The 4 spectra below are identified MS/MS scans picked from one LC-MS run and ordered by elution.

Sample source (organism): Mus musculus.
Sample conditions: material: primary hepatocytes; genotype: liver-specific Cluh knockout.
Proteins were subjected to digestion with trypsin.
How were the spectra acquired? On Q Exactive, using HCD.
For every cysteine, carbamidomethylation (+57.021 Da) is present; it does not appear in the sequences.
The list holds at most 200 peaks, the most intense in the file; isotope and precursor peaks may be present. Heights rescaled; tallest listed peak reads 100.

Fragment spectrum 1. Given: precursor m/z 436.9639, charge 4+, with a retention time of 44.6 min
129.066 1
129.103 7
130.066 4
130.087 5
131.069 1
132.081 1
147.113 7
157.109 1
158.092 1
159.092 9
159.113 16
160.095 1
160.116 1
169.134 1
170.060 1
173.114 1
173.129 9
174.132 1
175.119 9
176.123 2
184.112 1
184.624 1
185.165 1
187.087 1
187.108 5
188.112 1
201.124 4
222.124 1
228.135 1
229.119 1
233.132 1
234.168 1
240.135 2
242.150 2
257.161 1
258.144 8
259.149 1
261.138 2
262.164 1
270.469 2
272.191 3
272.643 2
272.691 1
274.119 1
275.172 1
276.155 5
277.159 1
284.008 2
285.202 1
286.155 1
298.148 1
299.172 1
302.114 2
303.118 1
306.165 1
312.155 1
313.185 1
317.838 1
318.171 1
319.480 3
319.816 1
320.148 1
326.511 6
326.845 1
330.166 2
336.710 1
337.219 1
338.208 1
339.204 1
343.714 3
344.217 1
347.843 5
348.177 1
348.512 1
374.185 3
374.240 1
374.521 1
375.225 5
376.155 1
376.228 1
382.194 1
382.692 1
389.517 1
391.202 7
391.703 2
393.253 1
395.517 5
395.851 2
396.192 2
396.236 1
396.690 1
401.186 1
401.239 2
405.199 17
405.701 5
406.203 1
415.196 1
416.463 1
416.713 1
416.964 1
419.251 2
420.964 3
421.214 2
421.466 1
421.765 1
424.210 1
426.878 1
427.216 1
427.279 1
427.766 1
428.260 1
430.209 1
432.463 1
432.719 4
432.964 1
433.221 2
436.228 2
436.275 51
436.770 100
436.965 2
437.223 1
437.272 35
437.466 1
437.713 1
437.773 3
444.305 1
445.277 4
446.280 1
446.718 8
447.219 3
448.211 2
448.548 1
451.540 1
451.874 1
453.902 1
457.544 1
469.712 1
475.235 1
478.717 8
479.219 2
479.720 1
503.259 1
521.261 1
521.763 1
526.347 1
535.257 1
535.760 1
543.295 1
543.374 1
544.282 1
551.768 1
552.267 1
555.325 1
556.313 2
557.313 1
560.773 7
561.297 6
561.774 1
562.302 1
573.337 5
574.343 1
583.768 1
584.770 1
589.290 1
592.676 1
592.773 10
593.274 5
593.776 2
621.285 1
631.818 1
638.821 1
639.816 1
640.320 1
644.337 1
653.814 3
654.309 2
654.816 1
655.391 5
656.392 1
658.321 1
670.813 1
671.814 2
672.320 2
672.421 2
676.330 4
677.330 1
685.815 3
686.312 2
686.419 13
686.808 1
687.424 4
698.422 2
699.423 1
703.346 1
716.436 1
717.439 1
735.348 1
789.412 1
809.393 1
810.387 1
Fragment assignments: y1 +K (147.113), y2 +E (276.155), y3 +V (375.225), y5 +DW (676.330), y6 +I (789.412), b2 +RK (285.202), b4 +EE (543.295), b6 +EH (809.393), b6^2 (405.199), b6^3 (270.469), b7^2 +M[+15.9949] (478.717), b7^3 (319.480), b8^2 +I (535.257), b9^2 +D (592.773), b9^3 (395.517), b10^2 +W (685.815), b10^3 (457.544), b11^2 +V (735.348), y1-18 (129.103), y1-17 (130.087), y2-18 (258.144), y4-17 (544.282), y4-17^2 (272.643), y5-18 (658.321), b3-18 (396.236), b6-18^2 (396.192), b7-18^2 (469.712), b9-18^2 (583.768), precursor-64^4 (420.964), precursor-18^4 (432.463), precursor^4 (436.965), internal M[+15.9949]ID (376.155), internal IDW (415.196), Imm-W (159.092), Imm-W M+1 (160.095), y2-18 M+1 (259.149), y2 M+1 (277.159), b7^3 M+1 (319.816), b7^3 M+2 (320.148), y3 M+1 (376.228), b9^3 M+1 (395.851), b6-18^2 M+1 (396.690), b6^2 M+1 (405.701), b6^2 M+2 (406.203), precursor-64^4 M+1 (421.214), precursor-64^4 M+2 (421.466), b7^2 M+1 (479.219), b7^2 M+2 (479.720), b8^2 M+1 (535.760), b9^2 M+1 (593.274), b9^2 M+2 (593.776), y5 M+1 (677.330), b10^2 M+1 (686.312), b10^2 M+2 (686.808)
Ranked matches:
  RKEEEHM[+15.9949]IDWVEK, probability 0.99

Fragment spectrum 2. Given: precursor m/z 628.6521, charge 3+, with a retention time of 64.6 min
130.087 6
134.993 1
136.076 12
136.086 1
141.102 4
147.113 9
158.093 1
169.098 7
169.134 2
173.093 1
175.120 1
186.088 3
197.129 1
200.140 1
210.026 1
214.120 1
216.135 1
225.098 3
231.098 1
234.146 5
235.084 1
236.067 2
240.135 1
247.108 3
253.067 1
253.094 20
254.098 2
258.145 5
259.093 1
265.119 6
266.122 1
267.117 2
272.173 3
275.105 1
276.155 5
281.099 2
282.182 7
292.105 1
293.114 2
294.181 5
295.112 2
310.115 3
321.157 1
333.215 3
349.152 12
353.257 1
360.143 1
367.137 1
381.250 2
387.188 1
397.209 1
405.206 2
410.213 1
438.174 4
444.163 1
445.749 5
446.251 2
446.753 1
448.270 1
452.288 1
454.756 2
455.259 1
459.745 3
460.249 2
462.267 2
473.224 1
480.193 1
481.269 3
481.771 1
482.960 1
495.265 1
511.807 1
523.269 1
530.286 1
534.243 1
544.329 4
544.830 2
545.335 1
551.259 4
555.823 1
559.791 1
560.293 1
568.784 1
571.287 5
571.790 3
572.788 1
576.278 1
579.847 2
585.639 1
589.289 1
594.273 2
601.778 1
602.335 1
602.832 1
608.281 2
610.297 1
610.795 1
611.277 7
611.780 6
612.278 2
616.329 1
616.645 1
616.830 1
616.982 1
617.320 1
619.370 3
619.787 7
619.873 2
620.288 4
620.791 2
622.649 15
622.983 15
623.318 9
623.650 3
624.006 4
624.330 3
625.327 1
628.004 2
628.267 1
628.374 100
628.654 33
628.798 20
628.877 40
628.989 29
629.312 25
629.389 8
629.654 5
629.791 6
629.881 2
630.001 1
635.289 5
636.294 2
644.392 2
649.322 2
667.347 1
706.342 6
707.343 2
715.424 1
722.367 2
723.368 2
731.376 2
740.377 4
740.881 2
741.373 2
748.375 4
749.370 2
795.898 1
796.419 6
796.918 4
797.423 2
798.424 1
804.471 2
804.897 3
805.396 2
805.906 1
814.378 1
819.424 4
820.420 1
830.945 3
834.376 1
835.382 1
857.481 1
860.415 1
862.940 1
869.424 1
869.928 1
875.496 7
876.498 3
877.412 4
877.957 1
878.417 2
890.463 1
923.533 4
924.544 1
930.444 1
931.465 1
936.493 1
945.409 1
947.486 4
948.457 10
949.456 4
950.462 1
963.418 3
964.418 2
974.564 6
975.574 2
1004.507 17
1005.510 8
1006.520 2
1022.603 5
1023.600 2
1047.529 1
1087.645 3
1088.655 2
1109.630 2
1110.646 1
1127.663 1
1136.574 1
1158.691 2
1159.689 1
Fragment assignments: y1 +K (147.113), y2 +E (276.155), y3 +E (405.206), y4 +E (534.243), y5 +T (635.289), y6 +L (748.375), y7 +E (877.412), y8 +A (948.457), y9 +V (1047.529), y13^2 (796.419), y14^2 +Y (877.957), y14^3 (585.639), b2 +EY (293.114), b5 +YRK (740.377), b7 +PV (936.493), b9 +AE (1136.574), b9^2 (568.784), b13^2 (804.897), b14^2 +E (869.424), y1-17 (130.087), y2-18 (258.145), y3-18 (387.188), y8-18 (930.444), b2-18 (275.105), b3-18 (438.174), b4-18 (594.273), b5-18 (722.367), b6-18 (819.424), b6-18^2 (410.213), b7-18^2 (459.745), b8-18^2 (495.265), b9-18^2 (559.791), b10-18^2 (616.329), b11-17^2 (667.347), b12-18^2 (731.376), b13-18^2 (795.898), b14-18^2 (860.415), a2 (265.119), precursor-18^3 (622.649), precursor^3 (628.654), internal TEE (360.143), internal PVAE (397.209), internal YRK (448.270), internal ELTE (473.224), Imm-Y (136.076), a2 M+1 (266.122), b7-18^2 M+1 (460.249), b9-18^2 M+1 (560.293), b10-18^2 M+1 (616.830), precursor-18^3 M+1 (622.983), precursor-18^3 M+2 (623.318), precursor-18^3 M+3 (623.650), precursor^3 M+1 (628.989), y5 M+1 (636.294), b5-18 M+1 (723.368), y13^2 M+1 (796.918), y13^2 M+2 (797.423), b13^2 M+1 (805.396), b6-18 M+1 (820.420), b14^2 M+1 (869.928), y7 M+1 (878.417), y8 M+1 (949.456), y8 M+2 (950.462)
Ranked matches:
  EYYRKPVAELTEEEK, probability 0.99

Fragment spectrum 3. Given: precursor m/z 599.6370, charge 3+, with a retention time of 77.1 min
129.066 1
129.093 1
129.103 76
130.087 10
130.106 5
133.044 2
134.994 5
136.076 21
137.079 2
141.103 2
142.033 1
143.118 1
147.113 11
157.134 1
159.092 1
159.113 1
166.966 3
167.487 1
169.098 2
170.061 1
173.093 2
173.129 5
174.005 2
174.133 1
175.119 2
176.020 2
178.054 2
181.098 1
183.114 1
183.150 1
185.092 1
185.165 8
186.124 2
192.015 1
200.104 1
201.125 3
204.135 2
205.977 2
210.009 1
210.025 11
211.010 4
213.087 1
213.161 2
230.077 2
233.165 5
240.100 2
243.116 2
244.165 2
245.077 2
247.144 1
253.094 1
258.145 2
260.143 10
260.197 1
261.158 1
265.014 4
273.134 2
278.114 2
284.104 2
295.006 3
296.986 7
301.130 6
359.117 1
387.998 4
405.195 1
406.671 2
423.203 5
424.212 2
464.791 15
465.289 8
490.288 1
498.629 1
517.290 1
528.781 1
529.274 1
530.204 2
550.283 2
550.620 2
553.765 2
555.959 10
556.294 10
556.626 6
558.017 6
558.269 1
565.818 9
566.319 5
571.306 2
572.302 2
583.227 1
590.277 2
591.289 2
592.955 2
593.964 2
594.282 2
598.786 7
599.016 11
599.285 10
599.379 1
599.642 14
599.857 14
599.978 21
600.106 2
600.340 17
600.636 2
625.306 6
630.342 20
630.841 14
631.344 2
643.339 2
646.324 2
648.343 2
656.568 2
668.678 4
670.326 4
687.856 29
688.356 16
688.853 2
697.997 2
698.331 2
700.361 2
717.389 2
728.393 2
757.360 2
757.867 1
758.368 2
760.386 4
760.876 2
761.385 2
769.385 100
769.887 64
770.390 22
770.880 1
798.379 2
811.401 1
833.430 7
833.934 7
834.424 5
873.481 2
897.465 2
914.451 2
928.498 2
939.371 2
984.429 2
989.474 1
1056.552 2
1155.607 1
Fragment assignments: y1 +R (175.119), y8^2 (464.791), y10^2 +SD (565.818), y11^2 +E (630.342), y12^2 +D (687.856), y13^2 +Y (769.385), y14^2 +K (833.430), y14^3 (555.959), b2 +MK (260.143), b3 +Y (423.203), y13-18^2 (760.386), y13-17^2 (760.876), b2-17 (243.116), b3-18 (405.195), precursor-17^3 (593.964), precursor^3 (599.642), internal VL-28 (185.165), internal VL (213.161), internal DN (230.077), internal DE (245.077), Imm-Y (136.076), Imm-Y M+1 (137.079), y8^2 M+1 (465.289), y14^3 M+1 (556.294), y14^3 M+2 (556.626), y10^2 M+1 (566.319), precursor^3 M+1 (599.978), y11^2 M+1 (630.841), y11^2 M+2 (631.344), y12^2 M+1 (688.356), y12^2 M+2 (688.853), y13^2 M+1 (769.887), y13^2 M+2 (770.390), y14^2 M+1 (833.934)
Ranked matches:
  MKYDESDNVLIRASR, probability 0.99

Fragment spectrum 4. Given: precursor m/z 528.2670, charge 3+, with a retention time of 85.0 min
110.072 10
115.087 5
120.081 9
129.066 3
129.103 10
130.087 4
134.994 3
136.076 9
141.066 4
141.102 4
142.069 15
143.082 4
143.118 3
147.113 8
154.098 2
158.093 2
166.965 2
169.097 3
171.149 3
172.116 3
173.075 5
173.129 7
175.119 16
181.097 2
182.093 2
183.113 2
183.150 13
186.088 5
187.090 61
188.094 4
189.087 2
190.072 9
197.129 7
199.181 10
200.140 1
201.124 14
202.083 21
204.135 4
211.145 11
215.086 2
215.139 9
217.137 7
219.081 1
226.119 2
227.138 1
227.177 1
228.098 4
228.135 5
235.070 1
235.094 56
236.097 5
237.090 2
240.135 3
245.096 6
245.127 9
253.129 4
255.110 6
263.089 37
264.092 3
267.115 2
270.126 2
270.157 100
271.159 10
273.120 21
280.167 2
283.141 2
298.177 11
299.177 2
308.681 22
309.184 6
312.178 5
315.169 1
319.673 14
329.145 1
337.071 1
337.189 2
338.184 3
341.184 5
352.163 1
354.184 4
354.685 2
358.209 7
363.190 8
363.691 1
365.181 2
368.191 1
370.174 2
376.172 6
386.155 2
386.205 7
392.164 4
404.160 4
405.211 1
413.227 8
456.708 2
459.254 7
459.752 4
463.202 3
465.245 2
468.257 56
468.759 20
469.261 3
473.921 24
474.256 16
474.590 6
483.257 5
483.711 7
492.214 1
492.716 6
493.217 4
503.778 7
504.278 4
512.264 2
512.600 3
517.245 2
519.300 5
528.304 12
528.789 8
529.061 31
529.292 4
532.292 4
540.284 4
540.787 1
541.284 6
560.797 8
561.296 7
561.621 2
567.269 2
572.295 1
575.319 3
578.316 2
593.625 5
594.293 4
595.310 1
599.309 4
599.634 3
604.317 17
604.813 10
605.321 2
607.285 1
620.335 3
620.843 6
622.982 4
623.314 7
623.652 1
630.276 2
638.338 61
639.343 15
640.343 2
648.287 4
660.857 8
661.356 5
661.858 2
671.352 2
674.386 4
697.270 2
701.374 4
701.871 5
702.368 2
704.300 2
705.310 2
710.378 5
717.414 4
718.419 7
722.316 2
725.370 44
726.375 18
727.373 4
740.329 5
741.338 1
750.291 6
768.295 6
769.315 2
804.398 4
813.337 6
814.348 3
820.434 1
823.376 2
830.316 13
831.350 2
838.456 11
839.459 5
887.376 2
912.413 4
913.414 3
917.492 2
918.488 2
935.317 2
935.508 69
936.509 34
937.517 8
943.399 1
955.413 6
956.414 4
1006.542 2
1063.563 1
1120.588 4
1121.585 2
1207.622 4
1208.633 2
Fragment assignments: y1 +R (175.119), y2 +H (312.178), y3 +T (413.227), y4 +Q (541.284), y5 +P (638.338), y5^2 (319.673), y6 +S (725.370), y6^2 (363.190), y7 +L (838.456), y8 +P (935.508), y8^2 (468.257), y9 +A (1006.542), y9^2 (503.778), y10 +G (1063.563), y10^2 (532.292), y11 +G (1120.588), y11^2 (560.797), y12 +S (1207.622), y12^2 (604.317), y13^2 +L (660.857), b2 +MM (263.089), b3 +L (376.172), b4 +S (463.202), b7 +GGA (648.287), y1-17 (158.093), y6-18^2 (354.184), y8-18 (917.492), y8-17 (918.488), y8-18^2 (459.254), y12-18^2 (595.310), b7-18 (630.276), a2 (235.094), internal GA (129.066), internal AP-28 (141.102), internal AP (169.097), internal LS-28 (173.129), internal LS-18 (183.113), internal PL-28 (183.150), internal GGA (186.088), internal LS (201.124), internal SGG (202.083), internal PL (211.145), internal PQ (226.119), internal SGGA (273.120), internal PLS-18 (280.167), internal GGAP (283.141), internal PLS (298.177), internal LSGG (315.169), Imm-H (110.072), a2 M+1 (236.097), b2 M+1 (264.092), internal PLS M+1 (299.177), y6-18^2 M+1 (354.685), y6^2 M+1 (363.691), y8-18^2 M+1 (459.752), y8^2 M+1 (468.759), y8^2 M+2 (469.261), y9^2 M+1 (504.278), y11^2 M+1 (561.296), y12^2 M+1 (604.813), y5 M+1 (639.343), y5 M+2 (640.343), y13^2 M+1 (661.356), y13^2 M+2 (661.858), y6 M+1 (726.375), y6 M+2 (727.373), y7 M+1 (839.459), y8 M+1 (936.509), y8 M+2 (937.517), y11 M+1 (1121.585), y12 M+1 (1208.633)
Ranked matches:
  MMLSGGAPLSPQTHR, probability 0.99